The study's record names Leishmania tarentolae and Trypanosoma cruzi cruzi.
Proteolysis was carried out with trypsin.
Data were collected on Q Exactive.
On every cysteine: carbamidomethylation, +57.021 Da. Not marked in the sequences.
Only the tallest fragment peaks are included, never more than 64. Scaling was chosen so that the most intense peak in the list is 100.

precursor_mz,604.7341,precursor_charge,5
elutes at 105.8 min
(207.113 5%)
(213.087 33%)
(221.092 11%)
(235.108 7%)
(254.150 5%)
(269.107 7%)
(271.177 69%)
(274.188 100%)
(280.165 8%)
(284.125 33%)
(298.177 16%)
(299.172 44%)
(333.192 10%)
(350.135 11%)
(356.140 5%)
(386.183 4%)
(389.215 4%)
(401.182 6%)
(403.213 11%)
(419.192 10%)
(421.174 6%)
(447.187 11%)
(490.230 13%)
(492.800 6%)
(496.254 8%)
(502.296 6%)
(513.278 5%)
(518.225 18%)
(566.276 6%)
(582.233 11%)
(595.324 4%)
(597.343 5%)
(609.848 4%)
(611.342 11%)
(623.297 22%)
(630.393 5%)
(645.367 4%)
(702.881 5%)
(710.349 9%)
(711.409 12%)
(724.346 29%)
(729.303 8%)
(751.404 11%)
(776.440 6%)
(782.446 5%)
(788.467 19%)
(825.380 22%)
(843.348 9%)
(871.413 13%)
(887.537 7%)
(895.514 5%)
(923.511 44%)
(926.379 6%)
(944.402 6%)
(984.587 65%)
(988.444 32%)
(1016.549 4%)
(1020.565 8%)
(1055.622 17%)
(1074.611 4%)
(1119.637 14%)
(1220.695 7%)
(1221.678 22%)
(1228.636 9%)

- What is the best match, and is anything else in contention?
  AAGVPVKHVSAGFPVTPDAYAPVGTKLDVR 99%

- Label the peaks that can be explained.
  * 274.188 = y(2) +VR
* 389.215 = y(3) +D
* 502.296 = y(4) +L
* 630.393 = y(5) +K
* 788.467 = y(7) +GT
* 887.537 = y(8) +V
* 984.587 = y(9) +P
* 492.800 = y(9)++
* 1055.622 = y(10) +A
* 609.848 = y(11)++ +Y
* 645.367 = y(12)++ +A
* 702.881 = y(13)++ +D
* 751.404 = y(14)++ +P
* 299.172 = b(4)
* 254.150 = b(8)+++
* 1074.611 = b(12)
* 1221.678 = b(13) +F
* 611.342 = b(13)++
* 271.177 = a(4)
* 280.165 = PVT-H2O internal
* 284.125 = PDA internal
* 298.177 = PVT internal
* 350.135 = DAY internal
* 421.174 = DAYA internal
* 447.187 = PDAY internal
* 518.225 = PDAYA internal

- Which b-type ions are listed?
  b4, b8, b12 and b13.

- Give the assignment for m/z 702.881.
  Ion y(13)++ is the peak at m/z 702.881: the last 13 residues (DAYAPVGTKLDVR), charge 2+.

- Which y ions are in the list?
  y2, y3, y4, y5, y7, y8, y9, y10, y11, y12, y13 and y14.

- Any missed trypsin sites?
  2, namely after K7 and K26.